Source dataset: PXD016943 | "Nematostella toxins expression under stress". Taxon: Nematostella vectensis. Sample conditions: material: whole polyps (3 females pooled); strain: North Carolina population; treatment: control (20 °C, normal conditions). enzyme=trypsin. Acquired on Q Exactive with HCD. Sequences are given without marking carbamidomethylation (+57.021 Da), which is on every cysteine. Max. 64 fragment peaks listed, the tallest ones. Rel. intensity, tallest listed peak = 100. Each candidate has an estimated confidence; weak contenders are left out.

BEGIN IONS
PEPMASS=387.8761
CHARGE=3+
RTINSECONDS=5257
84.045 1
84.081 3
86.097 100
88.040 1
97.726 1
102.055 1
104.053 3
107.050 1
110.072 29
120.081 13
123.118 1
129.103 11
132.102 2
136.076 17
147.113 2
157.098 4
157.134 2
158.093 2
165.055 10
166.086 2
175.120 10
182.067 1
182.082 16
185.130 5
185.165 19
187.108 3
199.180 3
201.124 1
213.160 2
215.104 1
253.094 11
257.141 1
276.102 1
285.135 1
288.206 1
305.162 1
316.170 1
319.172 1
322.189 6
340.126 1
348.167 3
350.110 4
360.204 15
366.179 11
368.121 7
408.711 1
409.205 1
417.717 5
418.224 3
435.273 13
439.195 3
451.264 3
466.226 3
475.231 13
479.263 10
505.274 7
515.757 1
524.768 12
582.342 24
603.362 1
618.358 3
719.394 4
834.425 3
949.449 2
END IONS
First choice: LVDDHFLFR - secure
Molecular formula: C55H80N14O14; Monoisotopic mass: 1160.5978 Da; Mass error: +7.4 ppm; Explained intensity: 68%; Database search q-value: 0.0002; Species: Nematostella vectensis; Order taken from the database: none
What each peak is: immonium L/I at 86.097 | immonium H at 110.072 | y4 at 582.342 | a2 at 185.165 | y5++ at 360.204 | y7++ at 475.231 | immonium F at 120.081 | y3 at 435.273 | y8++ at 524.768 | int DH at 253.094 | y1 at 175.120 | int DDH at 368.121 | y2 at 322.189 | y6++ at 417.717 | y5 at 719.394 | y6 at 834.425 | y7-H2O++ at 466.226 | int VD-CO at 187.108 | y7 at 949.449 | b2 at 213.160 | y1-NH3 at 158.093 | y8-H2O++ at 515.757 | y2-NH3 at 305.162 | int VD at 215.104 | immonium D at 88.040 | int HF at 285.135 | y6-NH3++ at 409.205 | y6-H2O++ at 408.711 | int HF-CO at 257.141